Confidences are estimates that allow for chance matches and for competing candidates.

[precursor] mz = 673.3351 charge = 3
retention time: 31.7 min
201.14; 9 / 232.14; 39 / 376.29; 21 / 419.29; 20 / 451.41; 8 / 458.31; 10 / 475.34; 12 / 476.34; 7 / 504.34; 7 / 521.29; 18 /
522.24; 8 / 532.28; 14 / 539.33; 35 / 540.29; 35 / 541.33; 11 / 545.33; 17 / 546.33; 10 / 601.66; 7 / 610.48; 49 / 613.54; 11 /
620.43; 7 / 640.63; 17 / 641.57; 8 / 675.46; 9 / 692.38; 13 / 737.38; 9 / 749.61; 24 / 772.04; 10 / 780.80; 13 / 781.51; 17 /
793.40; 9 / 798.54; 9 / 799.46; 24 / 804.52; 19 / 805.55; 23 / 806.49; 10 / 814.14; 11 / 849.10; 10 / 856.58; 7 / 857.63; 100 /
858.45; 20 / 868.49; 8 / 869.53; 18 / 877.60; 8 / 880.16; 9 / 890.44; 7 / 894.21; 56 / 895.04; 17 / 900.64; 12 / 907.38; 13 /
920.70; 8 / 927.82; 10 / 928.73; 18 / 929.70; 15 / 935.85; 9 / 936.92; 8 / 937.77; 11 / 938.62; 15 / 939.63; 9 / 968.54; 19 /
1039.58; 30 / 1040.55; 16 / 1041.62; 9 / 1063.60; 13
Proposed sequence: [iTRAQ8plex]-SEYDRGVNTFSPEGR
Confidence: 99%
Other candidates: none in contention
Elemental formula: C79[13C]7H132N25[15N]O30 | Calculated monoisotopic mass: 2016.9808 Da | Mass error: +1.3 ppm | Explained intensity: 35% | Cleavages seen: 10 of 14 | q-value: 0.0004 | Protein match: Proteasome subunit alpha type-5 (Psma5, P34064) | Position in protein: 6-20 | Order not shown by the fragments: Y3-D4, G6-V7, P12-E13, G14-R15
Fragment matches:
894.21 b13++
610.48 y11++
232.14 y2+
799.46 b4+
749.61 y13++
521.29 b2+
545.33 y5+
532.28 y10++
692.38 y6+
907.38 y8+
780.80 b11++
1063.60 y10+
613.54 b8++
814.14 y14++
772.04 b11-H2O++
458.31 y4+
793.40 y7+
737.38 b10++
522.24 b2+ iso1
890.44 y8-NH3+

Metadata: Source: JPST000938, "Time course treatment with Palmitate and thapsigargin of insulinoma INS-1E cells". Taxon: Rattus rattus. The sample: material: INS-1E insulinoma cells; strain: INS-1E. Protease: trypsin. Which instrument and fragmentation? LTQ Orbitrap Velos and CID. The fragment scans are low resolution (about ±0.5 m/z).